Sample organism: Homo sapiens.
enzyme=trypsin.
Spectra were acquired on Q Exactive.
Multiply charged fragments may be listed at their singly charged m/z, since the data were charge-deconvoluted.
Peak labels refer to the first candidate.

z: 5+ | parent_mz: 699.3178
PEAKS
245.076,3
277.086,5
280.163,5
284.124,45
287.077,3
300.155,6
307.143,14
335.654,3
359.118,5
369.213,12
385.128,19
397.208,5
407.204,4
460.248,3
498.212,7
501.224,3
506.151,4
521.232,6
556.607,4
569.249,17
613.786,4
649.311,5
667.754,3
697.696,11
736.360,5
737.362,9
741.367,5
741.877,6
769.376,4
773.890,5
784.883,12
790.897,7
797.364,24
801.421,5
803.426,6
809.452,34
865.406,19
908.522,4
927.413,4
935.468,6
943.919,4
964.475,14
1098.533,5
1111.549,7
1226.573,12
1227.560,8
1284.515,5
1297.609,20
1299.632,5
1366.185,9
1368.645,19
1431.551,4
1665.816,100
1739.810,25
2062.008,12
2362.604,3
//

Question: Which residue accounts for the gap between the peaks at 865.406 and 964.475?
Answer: The gap comes to 99.069. The residue that fits is valine (V), residue mass 99.068.

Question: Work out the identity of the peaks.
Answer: 245.076 int(DE), 277.086 int(EM(+15.99)), 284.124 int(PAD), 300.155 int(AEV), 307.143 y2, 359.118 int(END), 369.213 int(PSLA), 385.128 b3, 397.208 int(PADL), 498.212 b4, 506.151 int(NDEM(+15.99)), 521.232 y4, 569.249 b5, 613.786 y10²⁺, 649.311 y11²⁺, 736.360 y6, 741.367 y13²⁺, 784.883 y14²⁺, 797.364 b7, 865.406 y7, 964.475 y8, 1111.549 y9, 1226.573 y10, 1284.515 b11, 1297.609 y11, 1368.645 y12, 1431.551 b12, 1665.816 y15, 2062.008 y19

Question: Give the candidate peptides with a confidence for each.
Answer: SHC(+57.02)IAEVENDEM(+15.99)PADLPSLAADFVESKDVC(+57.02)K
How sure: high

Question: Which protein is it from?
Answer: Albumin (ALB, P02768), residues 311 to 341.

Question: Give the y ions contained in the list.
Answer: y2, y4, y6, y7, y8, y9, y10, y11, y12, y13, y14, y15 and y19.

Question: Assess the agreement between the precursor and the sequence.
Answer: That is an error of -0.1 ppm, since the calculated m/z is 699.3179.

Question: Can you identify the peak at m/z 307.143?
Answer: Ion y2 is the peak at m/z 307.143: the last 2 residues (CK), charge 1+.